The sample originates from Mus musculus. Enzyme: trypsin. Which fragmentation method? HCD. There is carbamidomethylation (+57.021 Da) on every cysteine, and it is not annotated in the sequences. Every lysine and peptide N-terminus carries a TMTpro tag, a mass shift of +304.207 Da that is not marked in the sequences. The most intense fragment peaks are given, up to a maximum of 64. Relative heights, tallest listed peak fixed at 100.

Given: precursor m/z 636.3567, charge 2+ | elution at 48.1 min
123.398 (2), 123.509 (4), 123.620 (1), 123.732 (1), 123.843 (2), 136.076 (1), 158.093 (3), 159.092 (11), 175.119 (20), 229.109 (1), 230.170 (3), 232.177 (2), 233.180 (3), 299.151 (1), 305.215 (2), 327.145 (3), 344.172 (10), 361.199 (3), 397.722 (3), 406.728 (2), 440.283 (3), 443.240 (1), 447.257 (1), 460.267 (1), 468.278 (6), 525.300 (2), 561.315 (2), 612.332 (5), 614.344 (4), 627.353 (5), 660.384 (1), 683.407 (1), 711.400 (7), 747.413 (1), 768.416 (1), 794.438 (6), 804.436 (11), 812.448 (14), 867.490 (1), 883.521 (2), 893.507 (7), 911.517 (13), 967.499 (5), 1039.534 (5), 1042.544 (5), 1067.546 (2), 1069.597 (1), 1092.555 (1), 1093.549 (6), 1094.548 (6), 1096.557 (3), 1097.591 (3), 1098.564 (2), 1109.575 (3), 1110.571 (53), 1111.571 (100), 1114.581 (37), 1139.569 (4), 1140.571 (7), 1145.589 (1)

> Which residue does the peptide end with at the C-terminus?
Arginine [R].

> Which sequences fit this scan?
YGSVTVWR
Match confidence: near certain, 99%

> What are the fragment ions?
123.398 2 ?
123.509 4 ?
123.620 1 ?
123.732 1 ?
123.843 2 ?
136.076 1 imm Y
158.093 3 y1-NH3
159.092 11 imm W
175.119 20 y1
229.109 1 ?
230.170 3 ?
232.177 2 ?
233.180 3 ?
299.151 1 ?
305.215 2 cleaved tag
327.145 3 ?
344.172 10 y2-NH3
361.199 3 y2
397.722 3 ?
406.728 2 ?
440.283 3 a1
443.240 1 y3-NH3
447.257 1 ?
460.267 1 y3
468.278 6 b1
525.300 2 b2
561.315 2 y4
612.332 5 b3
614.344 4 ?
627.353 5 precursor-H2O++
660.384 1 y5
683.407 1 a4
711.400 7 b4
747.413 1 y6
768.416 1 ?
794.438 6 b5-H2O
804.436 11 y7
812.448 14 b5
867.490 1 ?
883.521 2 a6
893.507 7 b6-H2O
911.517 13 b6
967.499 5 ?
1039.534 5 ?
1042.544 5 ?
1067.546 2 ?
1069.597 1 a7
1092.555 1 ?
1093.549 6 ?
1094.548 6 ?
1096.557 3 ?
1097.591 3 b7
1098.564 2 ?
1109.575 3 ?
1110.571 53 ?
1111.571 100 ?
1114.581 37 ?
1139.569 4 ?
1140.571 7 ?
1145.589 1 ?

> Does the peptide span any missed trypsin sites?
There are none.